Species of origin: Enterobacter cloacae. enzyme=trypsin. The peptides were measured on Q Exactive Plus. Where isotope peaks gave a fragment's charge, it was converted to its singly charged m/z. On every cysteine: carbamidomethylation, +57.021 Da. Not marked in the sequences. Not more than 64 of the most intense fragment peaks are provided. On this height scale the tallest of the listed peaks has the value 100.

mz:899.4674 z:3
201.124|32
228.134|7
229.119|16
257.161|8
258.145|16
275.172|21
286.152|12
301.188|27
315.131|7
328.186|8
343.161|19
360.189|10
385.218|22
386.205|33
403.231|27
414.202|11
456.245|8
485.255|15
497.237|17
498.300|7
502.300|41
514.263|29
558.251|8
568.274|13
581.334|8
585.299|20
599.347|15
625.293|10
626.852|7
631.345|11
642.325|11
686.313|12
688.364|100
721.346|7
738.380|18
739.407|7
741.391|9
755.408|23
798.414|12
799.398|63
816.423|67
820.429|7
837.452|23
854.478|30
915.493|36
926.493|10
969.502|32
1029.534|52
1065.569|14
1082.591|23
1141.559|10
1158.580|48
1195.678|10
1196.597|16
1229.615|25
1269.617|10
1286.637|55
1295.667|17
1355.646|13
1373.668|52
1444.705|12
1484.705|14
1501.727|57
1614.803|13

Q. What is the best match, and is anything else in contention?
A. DINK(+43.01)AGLVDILGASGAENVQGEVQQK
Probability: 90%
Other contenders: none found

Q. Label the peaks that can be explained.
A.
201.124  a2
228.134  int. IN
229.119  b2
257.161  y2-H2O
258.145  y2-NH3
275.172  y2
286.152  int. NK(+43.01)
315.131  int. AEN
328.186  int. LVD
343.161  b3
385.218  y3-H2O
386.205  y3-NH3
403.231  y3
414.202  int. AENV
485.255  b9++
497.237  b4-NH3
502.300  y4
514.263  b4
568.274  b5-NH3
585.299  b5
625.293  b6-NH3
626.852  b12++
631.345  y5
642.325  b6
688.364  y6
738.380  b7-NH3
755.408  b7
798.414  y7-H2O
799.398  y7-NH3
816.423  y7
837.452  b8-NH3
854.478  b8
915.493  y8
969.502  b9
1029.534  y9
1065.569  b10-NH3
1082.591  b10
1141.559  y10-NH3
1158.580  y10
1195.678  b11
1229.615  y11
1269.617  y12-NH3
1286.637  y12
1373.668  y13
1444.705  y14
1484.705  y15-NH3
1501.727  y15
1614.803  y16

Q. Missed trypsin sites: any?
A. Missed cleavages: none.

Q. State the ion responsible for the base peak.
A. m/z 688.364 is due to y6, that is, the last 6 residues (GEVQQK), charge 1+.

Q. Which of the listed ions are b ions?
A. b2, b3, b4, b5, b6, b7, b8, b9, b10, b11 and b12.

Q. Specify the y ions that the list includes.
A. y2, y3, y4, y5, y6, y7, y8, y9, y10, y11, y12, y13, y14, y15 and y16.